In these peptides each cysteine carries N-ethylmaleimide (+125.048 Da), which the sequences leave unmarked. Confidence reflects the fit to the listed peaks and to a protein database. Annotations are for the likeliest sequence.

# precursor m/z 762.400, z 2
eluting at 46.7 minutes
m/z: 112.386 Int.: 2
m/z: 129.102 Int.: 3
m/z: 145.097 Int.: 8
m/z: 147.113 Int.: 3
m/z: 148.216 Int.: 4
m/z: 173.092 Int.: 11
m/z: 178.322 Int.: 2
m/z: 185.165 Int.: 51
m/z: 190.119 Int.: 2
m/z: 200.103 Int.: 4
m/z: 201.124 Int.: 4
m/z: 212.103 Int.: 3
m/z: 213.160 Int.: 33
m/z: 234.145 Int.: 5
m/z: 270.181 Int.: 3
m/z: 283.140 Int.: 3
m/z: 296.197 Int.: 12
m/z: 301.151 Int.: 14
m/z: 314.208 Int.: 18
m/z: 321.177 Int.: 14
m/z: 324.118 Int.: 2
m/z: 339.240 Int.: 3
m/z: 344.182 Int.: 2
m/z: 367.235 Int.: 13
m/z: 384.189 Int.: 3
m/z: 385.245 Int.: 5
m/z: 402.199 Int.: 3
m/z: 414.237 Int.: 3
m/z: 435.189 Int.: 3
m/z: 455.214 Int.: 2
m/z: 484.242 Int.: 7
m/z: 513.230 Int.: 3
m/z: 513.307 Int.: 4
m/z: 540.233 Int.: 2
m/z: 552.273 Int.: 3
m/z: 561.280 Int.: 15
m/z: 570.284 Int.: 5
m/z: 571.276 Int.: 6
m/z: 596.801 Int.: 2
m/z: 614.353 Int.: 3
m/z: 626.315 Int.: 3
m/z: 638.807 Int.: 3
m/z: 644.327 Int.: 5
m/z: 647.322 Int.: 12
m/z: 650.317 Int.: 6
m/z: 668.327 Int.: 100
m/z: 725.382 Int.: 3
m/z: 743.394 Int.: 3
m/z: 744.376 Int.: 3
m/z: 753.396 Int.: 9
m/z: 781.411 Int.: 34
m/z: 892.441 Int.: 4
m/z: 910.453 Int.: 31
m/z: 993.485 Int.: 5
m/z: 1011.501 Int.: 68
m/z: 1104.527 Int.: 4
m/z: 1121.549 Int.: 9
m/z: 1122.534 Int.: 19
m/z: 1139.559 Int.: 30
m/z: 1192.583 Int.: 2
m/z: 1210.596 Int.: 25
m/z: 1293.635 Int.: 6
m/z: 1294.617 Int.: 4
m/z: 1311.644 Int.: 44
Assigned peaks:
147.11 y(1)
234.15 y(2)
321.18 y(3)
484.24 y(4)
571.28 y(5)
668.33 y(6)
781.41 y(7)
910.45 y(8)
1011.50 y(9)
1139.56 y(10)
570.28 y(10) 2+
1210.60 y(11)
1311.64 y(12)
213.16 b(2)
314.21 b(3)
385.25 b(4)
513.31 b(5)
614.35 b(6)
743.39 b(7)
129.10 y(1)-H2O
650.32 y(6)-H2O
892.44 y(8)-H2O
993.49 y(9)-H2O
1121.55 y(10)-H2O
1122.53 y(10)-NH3
561.28 y(10)-H2O 2+
1192.58 y(11)-H2O
596.80 y(11)-H2O 2+
1293.64 y(12)-H2O
1294.62 y(12)-NH3
647.32 y(12)-H2O 2+
296.20 b(3)-H2O
367.24 b(4)-H2O
725.38 b(7)-H2O
185.17 a(2)
753.40 p-H2O 2+
145.10 TA-CO internal
173.09 TA internal
200.10 AQ internal
201.12 VT internal
283.14 TAQ-H2O internal
301.15 TAQ internal
344.18 TEL internal
402.20 TAQT internal
435.19 PSYS internal
Candidate: LVTAQTELPSYSSK (prob. 99%)
Modified residues: none; Explained intensity: 92%; Cleavages seen: 12 of 13; Species: Rhodotorula toruloides

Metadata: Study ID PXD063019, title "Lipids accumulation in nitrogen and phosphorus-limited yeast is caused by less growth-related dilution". Organisms in this study: Yarrowia lipolytica and Rhodotorula toruloides. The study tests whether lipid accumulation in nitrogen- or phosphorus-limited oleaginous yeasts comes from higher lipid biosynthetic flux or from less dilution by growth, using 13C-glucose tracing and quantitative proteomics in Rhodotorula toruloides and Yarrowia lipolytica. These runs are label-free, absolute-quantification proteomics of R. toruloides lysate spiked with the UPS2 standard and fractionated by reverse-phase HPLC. The sample: strain: IFO0880; material: cells; method: label-free data-dependent acquisition, Orbitrap Fusion Lumos. Cleavage enzyme: trypsin. How were the ions fragmented? By HCD.